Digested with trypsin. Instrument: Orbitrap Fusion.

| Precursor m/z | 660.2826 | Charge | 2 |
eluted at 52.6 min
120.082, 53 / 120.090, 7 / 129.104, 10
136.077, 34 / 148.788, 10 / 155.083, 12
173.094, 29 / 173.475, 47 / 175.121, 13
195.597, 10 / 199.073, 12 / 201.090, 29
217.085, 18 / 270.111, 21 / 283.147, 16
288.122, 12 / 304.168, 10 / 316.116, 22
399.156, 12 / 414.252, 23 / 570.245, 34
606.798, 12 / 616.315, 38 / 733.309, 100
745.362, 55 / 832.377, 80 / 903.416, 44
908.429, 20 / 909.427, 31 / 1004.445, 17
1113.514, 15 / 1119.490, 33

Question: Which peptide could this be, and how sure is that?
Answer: AEDTAVYYC[Carboxymethyl]AR
Est. probability: 0.99
Alternative assignments: n/a

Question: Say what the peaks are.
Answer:
ion	m/z
y1	175.121
y4	570.245
y5	733.309
y6	832.377
y7	903.416
y9	1119.490
b2	201.090
b3	316.116
b4-H2O	399.156
a2	173.094
a3	288.122
int DT-H2O	199.073
int DT	217.085
Imm-Y	136.077

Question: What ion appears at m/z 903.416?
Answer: The annotation at m/z 903.416 is y7, which stands for the last 7 residues (AVYYCAR), charge 1+.

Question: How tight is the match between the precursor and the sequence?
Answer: The calculated m/z is 660.2823, so the error is +0.5 ppm.

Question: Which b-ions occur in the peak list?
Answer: b2 and b3.

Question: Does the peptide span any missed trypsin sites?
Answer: No missed cleavages.